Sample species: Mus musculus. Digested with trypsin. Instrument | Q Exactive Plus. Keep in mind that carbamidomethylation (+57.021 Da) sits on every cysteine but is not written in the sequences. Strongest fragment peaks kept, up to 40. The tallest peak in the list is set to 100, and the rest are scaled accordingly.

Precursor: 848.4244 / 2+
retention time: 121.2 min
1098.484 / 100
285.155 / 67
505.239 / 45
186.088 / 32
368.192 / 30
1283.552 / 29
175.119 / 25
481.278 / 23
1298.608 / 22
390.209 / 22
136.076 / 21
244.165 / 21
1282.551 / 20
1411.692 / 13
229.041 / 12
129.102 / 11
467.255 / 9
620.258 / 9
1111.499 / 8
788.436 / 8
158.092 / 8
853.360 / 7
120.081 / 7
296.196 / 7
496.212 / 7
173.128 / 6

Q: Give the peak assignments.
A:
| m/z | ion |
|---|---|
| 175.119 | y1 +R |
| 390.209 | y3 +SQ |
| 505.239 | y4 +D |
| 620.258 | y5 +N(+0.98) |
| 1098.484 | y9 |
| 1298.608 | y11 +TV |
| 1411.692 | y12 +I |
| 186.088 | b2 +NA |
| 285.155 | b3 +V |
| 481.278 | b5-18 |
| 158.092 | a2 |
| 120.081 | imm F |
| 136.076 | imm Y |

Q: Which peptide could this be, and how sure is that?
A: NAVITVPAYFN(+0.98)DSQR
Assignment confidence: 98%

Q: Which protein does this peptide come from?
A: Heat shock 70 kDa protein 1-like (Hspa1l, P16627), residues 143 to 157; the same sequence is also encoded elsewhere (other genes: 7).